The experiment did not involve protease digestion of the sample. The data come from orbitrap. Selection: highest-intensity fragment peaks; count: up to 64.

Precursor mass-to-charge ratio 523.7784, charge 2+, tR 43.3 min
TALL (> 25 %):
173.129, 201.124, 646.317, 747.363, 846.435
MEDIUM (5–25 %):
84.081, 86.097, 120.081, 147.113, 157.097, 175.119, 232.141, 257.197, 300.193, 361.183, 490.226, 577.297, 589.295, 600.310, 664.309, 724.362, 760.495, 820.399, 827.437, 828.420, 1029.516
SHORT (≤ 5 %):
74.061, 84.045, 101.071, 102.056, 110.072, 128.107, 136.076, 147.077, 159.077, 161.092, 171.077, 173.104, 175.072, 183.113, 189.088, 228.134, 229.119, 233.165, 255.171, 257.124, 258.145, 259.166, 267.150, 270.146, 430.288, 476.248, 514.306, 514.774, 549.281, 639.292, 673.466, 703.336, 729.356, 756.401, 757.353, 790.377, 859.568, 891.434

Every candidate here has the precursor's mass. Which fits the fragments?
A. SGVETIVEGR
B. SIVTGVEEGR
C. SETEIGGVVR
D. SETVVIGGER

Choice B (SIVTGVEEGR).

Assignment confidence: confident, 99%
Fragment annotation:
175.119: y1 +R
232.141: y2 +G
361.183: y3 +E
490.226: y4 +E
589.295: y5 +V
646.317: y6 +G
747.363: y7 +T
846.435: y8 +V
201.124: b2 +SI
300.193: b3 +V
729.356: y7-H2O
828.420: y8-H2O
183.113: b2-H2O
173.129: a2
514.774: precursor-H2O 2+
157.097: GV internal
159.077: TG internal
229.119: VE internal
258.145: VTG internal
74.061: imm. T
84.045: imm. E-H2O
86.097: imm. L/I
102.056: imm. E